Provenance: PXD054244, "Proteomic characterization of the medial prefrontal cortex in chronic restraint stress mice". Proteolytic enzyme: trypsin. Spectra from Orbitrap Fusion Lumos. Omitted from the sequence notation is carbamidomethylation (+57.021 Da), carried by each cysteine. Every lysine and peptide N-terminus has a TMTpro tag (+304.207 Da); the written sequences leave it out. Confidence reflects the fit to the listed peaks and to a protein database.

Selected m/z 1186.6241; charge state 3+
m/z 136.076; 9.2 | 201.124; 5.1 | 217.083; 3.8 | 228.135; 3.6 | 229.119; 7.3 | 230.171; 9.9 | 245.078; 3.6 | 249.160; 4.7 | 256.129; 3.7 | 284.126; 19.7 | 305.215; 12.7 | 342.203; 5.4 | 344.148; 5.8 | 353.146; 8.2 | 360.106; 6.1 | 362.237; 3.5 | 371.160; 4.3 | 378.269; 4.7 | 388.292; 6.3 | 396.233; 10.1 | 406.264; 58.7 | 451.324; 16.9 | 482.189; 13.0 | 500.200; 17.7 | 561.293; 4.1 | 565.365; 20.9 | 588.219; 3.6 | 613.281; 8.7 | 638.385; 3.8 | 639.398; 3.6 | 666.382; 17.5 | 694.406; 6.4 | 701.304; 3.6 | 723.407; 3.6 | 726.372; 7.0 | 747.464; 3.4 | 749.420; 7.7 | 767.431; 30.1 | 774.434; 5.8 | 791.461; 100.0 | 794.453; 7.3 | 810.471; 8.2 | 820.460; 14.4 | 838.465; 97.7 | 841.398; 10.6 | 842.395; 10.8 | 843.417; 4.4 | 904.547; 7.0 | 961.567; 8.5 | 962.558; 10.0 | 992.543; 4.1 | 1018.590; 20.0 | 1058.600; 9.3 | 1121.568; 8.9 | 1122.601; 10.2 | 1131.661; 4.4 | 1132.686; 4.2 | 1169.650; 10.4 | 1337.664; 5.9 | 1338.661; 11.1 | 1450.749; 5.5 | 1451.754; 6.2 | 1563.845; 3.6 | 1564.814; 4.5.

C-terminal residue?
K, lysine.

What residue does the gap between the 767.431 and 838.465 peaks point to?
A difference of 71.034 is observed; it matches alanine (A), residue mass 71.037.

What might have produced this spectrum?
1) TPYTAPGESEILDLDDELYLGGLPENK, very high, 99%

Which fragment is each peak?
immonium Y at 136.076, internal-LD-CO at 201.124, internal-ES at 217.083, internal-LGG at 228.135, internal-LD at 229.119, internal-DE at 245.078, internal-PGE at 284.126, cleaved tag at 305.215, internal-ILD at 342.203, internal-DLD at 344.148, internal-DDE at 360.106, internal-PGES at 371.160, a1 at 378.269, y4++ at 396.233, b1 at 406.264, y1 at 451.324, internal-PGESE at 500.200, y2 at 565.365, internal-PGESEI at 613.281, a3 at 638.385, b3 at 666.382, y3 at 694.406, b4-H2O at 749.420, b4 at 767.431, y4-NH3 at 774.434, y4 at 791.461, a5 at 810.471, b5-H2O at 820.460, b5 at 838.465, y5 at 904.547, y6 at 961.567, b7 at 992.543, y7 at 1018.590, y8 at 1131.661, b10 at 1337.664, b11 at 1450.749, b11 isotope at 1451.754, b12 at 1563.845